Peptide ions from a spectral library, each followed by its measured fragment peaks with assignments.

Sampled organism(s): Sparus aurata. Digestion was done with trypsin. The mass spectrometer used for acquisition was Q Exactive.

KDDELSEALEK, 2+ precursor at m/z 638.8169
(101.0707,24%); (101.1072,11%) = a1; (102.0547,22%) = Imm-E; (104.0526,17%); (110.0710,23%);
(115.0862,46%); (129.1015,93%) = y1-H2O; (130.0856,31%) = y1-NH3; (131.1171,16%); (136.0749,46%);
(143.1170,13%); (147.1118,69%) = y1; (155.0804,21%); (171.1118,10%); (175.1179,26%);
(183.0752,18%); (183.1117,8%); (185.0910,10%); (187.1429,9%); (195.0753,12%);
(198.1224,33%); (201.1219,17%); (204.1333,11%); (212.1013,15%); (213.0854,10%);
(218.1485,19%); (223.1062,9%); (226.1170,100%) = b2-H2O; (228.1327,11%); (242.1482,35%);
(244.1640,10%); (245.0753,9%); (247.1057,12%); (258.1433,15%) = y2-H2O; (262.1497,12%);
(276.1534,15%) = y2; (328.1113,15%); (349.1883,10%); (389.1794,16%); (421.1694,11%);
(447.2281,16%); (450.2353,10%); (489.2302,11%); (518.2645,38%); (537.7571,20%);
(582.2618,14%); (606.8103,11%); (622.2542,13%); (630.3021,10%) = precursor-NH3++; (631.3487,25%);
(636.2985,21%); (676.3470,11%) = y6; (723.3287,44%); (759.4083,29%); (807.3793,8%);
(888.4532,27%); (934.4366,9%); (951.4400,16%); (1001.4678,9%) = b9; (1033.5042,19%) = y9;
(1034.4984,20%) = y9 isotope; (1051.5088,51%); (1066.4635,13%); (1148.5226,14%) = y10
Probability correct: 0.99

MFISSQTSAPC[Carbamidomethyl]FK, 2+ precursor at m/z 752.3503
(106.0487,30%); (107.4894,33%); (118.3568,33%); (120.0805,41%) = Imm-F; (130.8863,30%);
(136.0752,55%); (180.5167,30%); (223.0570,29%); (229.4273,35%); (251.1201,96%) = a2;
(263.4586,33%); (279.1150,100%) = b2; (294.1798,38%) = y2; (317.7375,28%); (435.9527,30%);
(441.9984,35%); (551.2625,89%) = y4; (720.9062,42%); (760.8768,29%); (764.9938,43%);
(770.1680,36%); (810.3806,46%) = y7; (1025.4606,35%) = y9; (1112.4967,90%) = y10; (1113.0409,35%);
(1427.1785,38%)
Probability correct: 0.99